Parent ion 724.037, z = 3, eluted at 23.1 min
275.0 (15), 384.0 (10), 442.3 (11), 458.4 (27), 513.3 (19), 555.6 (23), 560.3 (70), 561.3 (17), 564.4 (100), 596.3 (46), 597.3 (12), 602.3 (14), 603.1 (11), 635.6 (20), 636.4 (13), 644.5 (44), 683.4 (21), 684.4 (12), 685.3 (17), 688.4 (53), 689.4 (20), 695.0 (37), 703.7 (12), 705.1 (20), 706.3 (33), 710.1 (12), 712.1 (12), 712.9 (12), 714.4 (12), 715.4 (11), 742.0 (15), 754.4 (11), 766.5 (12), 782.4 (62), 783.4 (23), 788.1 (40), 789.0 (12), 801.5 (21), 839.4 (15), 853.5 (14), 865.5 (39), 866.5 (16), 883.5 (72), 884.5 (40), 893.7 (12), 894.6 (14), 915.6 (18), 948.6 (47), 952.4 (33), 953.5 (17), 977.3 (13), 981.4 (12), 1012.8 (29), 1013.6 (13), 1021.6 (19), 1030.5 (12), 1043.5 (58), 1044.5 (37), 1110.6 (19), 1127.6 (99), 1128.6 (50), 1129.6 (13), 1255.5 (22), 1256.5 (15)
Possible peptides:
  VGARPDSVTC[Carbamidomethyl]PDNLKGVEGAK - 99%
Modifications: carbamidomethylation on C10 | Elemental formula: C90H152N28O32S | Monoisotopic mass: 2169.0848 Da | Residues the ladder does not order: V1-D6, G16-E18
Ion assignments:
442.3: b9^2
458.4: y9^2
513.3: b10-H2O^2
560.3: y6
561.3: y6 iso1
564.4: y11^2
596.3: b6
597.3: b6 iso1
644.5: y12^2
683.4: b7
684.4: b7 iso1
685.3: b13^2
688.4: y7
689.4: y7 iso1
695.0: y13^2
742.0: b14^2
754.4: a8
782.4: b8
783.4: b8 iso1
788.1: y15^2
801.5: y8
865.5: b9-H2O
866.5: b9-H2O iso1
883.5: b9
884.5: b9 iso1
915.6: y9
948.6: b18^2
977.3: b19^2
1012.8: b20^2
1030.5: y10
1043.5: b10
1044.5: b10 iso1
1110.6: y11-NH3
1127.6: y11
1128.6: y11 iso1
1255.5: b12
1256.5: b12 iso1

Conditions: The sample was taken from Mycobacterium tuberculosis variant bovis BCG. Conditions of this sample: strain: BCG; material: membrane vesicles; extract: SDS-PAGE in-gel tryptic digest. The sample was digested using trypsin. MS used: LTQ Orbitrap Velos Pro. MS2 resolution: low (0.5 m/z tolerance).